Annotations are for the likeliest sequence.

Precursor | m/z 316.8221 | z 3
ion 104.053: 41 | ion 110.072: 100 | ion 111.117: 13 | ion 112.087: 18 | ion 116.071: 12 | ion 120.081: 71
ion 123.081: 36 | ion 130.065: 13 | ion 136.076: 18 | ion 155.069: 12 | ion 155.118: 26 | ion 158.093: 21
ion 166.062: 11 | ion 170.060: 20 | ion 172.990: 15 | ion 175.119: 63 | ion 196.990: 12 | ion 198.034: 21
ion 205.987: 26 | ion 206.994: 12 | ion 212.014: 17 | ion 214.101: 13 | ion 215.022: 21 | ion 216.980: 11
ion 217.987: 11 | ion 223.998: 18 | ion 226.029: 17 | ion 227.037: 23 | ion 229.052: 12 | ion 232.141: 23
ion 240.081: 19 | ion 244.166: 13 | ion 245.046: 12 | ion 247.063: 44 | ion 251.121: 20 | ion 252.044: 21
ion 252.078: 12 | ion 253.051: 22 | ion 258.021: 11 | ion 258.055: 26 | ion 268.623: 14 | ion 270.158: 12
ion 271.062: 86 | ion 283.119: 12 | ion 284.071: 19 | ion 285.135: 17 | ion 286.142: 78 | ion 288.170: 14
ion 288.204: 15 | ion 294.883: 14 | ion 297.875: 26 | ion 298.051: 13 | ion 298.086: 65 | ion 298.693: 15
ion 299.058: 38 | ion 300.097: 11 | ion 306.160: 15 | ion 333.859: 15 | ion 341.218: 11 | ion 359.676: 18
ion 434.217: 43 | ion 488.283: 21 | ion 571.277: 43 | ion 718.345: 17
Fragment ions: 104.053 -> immonium M, 110.072 -> immonium H, 112.087 -> immonium R-NH3, 120.081 -> immonium F, 158.093 -> y1-NH3+, 175.119 -> y1+, 286.142 -> y4++, 306.160 -> y2+, 359.676 -> y5++, 434.217 -> y3+, 571.277 -> y4+, 718.345 -> y5+
Putative peptide: VMFHQMR
ID confidence: 99%
Formula: C41H65N13O9S2; Theoretical neutral mass: 947.4470 Da; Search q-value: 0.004

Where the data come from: Enzyme: trypsin. Instrument: Q Exactive HF, HCD.